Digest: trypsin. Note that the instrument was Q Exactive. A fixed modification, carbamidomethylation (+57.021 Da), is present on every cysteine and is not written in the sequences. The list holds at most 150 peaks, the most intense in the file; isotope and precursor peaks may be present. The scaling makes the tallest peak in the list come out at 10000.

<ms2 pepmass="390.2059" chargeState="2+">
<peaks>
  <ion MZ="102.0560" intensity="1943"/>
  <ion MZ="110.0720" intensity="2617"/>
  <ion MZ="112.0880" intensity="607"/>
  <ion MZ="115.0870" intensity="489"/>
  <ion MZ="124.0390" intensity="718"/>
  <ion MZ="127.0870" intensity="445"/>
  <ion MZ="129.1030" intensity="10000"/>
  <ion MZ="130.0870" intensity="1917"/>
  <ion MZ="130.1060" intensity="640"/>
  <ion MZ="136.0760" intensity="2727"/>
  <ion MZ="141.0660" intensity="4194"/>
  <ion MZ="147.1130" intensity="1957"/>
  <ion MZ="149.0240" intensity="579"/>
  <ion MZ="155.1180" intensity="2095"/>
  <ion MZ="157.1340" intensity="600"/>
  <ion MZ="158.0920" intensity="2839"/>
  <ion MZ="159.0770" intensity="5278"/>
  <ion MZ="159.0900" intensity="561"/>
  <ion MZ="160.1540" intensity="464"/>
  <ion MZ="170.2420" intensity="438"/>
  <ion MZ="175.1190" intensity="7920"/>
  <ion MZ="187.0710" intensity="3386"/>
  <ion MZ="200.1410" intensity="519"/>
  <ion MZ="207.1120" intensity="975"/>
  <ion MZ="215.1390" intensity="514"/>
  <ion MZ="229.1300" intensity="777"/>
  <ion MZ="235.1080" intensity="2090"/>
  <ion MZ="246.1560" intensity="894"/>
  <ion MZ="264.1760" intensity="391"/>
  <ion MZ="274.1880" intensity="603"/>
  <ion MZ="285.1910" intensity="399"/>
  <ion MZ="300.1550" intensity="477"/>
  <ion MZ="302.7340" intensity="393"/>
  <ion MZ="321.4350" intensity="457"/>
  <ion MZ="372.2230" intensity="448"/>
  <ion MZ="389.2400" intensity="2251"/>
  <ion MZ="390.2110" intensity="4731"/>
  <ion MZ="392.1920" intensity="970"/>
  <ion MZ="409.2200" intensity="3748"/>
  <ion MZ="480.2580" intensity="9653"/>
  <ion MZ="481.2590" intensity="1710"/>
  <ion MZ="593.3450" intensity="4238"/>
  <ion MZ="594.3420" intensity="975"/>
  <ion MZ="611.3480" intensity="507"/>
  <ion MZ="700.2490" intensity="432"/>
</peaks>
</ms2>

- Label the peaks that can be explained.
  175.1190 = y1, 246.1560 = y2, 409.2200 = y3, 480.2580 = y4, 593.3450 = y5, 187.0710 = b2, 300.1550 = b3, 158.0920 = y1-NH3, 229.1300 = y2-NH3, 392.1920 = y3-NH3, 159.0770 = a2, 207.1120 = int AY-CO, 235.1080 = int AY, 102.0560 = immonium E, 112.0880 = immonium R-NH3, 136.0760 = immonium Y, 481.2590 = y4 isotope

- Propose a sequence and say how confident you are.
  {"GEIAYAR": 0.99}

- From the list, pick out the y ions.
  y1, y2, y3, y4 and y5.

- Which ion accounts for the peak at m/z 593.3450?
  Peak m/z 593.3450 -> y5: the last 5 residues (IAYAR), charge 1+.

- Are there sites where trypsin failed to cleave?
  Count: 0.